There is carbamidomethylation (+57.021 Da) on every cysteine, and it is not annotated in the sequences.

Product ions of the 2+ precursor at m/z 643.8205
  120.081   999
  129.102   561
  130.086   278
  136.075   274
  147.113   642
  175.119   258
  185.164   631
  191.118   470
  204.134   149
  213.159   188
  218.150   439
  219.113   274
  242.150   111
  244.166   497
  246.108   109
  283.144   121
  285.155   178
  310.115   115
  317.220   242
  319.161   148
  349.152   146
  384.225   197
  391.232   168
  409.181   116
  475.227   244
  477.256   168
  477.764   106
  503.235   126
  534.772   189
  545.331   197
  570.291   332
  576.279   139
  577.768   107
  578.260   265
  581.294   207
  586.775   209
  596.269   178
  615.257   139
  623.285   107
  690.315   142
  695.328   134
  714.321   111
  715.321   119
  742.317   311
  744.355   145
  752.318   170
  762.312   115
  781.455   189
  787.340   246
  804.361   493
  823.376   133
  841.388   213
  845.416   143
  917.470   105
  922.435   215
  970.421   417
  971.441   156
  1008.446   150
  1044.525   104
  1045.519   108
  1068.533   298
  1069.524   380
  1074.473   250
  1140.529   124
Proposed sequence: FADGDHVVEVAK
Estimated probability: 0.99
Runners-up: none
Modifications: none
Chemical formula: C57H87N15O19
Mass error: -3.0 ppm
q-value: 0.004
Neutral mass: 1285.626 Da
Peak annotations:
y1: 147.11
y2: 218.15
y3: 317.22
y5: 545.33
y7: 781.46
y7 2+: 391.23
y9 2+: 477.26
y10: 1068.53
y10 2+: 534.77
y11 2+: 570.29
b2: 219.11
b7: 742.32
b8: 841.39
b9: 970.42
b11: 1140.53
y1-H2O: 129.10
y1-NH3: 130.09
b8-H2O: 823.38
a2: 191.12
a7: 714.32
GDH internal: 310.12
GDHV internal: 409.18
immonium F: 120.08

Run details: The sample was digested using trypsin. Instrument = Q Exactive HF; fragmentation = HCD.